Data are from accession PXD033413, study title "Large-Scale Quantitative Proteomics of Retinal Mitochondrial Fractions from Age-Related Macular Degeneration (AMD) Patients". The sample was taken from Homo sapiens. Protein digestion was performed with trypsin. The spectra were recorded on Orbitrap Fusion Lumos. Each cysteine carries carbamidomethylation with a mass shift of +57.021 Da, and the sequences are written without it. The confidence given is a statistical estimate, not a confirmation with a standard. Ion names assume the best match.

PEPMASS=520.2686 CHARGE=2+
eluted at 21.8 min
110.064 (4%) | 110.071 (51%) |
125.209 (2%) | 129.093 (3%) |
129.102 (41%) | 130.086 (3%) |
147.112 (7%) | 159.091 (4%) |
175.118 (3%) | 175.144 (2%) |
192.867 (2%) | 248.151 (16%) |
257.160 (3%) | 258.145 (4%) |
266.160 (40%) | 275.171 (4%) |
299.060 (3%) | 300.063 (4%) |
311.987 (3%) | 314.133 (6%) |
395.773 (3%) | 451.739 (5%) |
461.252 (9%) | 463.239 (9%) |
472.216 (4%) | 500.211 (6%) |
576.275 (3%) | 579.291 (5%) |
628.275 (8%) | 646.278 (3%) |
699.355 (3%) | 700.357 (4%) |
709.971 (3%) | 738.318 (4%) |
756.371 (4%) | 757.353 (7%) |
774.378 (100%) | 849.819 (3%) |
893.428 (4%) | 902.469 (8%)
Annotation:
147.112,y(1)
275.171,y(2)
461.252,y(3)
576.275,y(4)
774.378,y(6)
902.469,y(7)
451.739,y(7)(2+)
266.160,b(2)
579.291,b(5)
893.428,b(7)
129.102,y(1)-18
130.086,y(1)-17
257.160,y(2)-18
258.145,y(2)-17
756.371,y(6)-18
757.353,y(6)-17
248.151,b(2)-18
314.133,int. PTD
500.211,int. PTDW
628.275,int. PTDWQ
110.071,H immonium
159.091,W immonium
Possible sequences: {"HKPTDWQK": "99%"}
Theoretical neutral mass: 1038.5247 Da
Mass error: -2.0 ppm
Intensity explained: 84%
Protein's organism: Homo sapiens
Specificity: one end was not made by the enzyme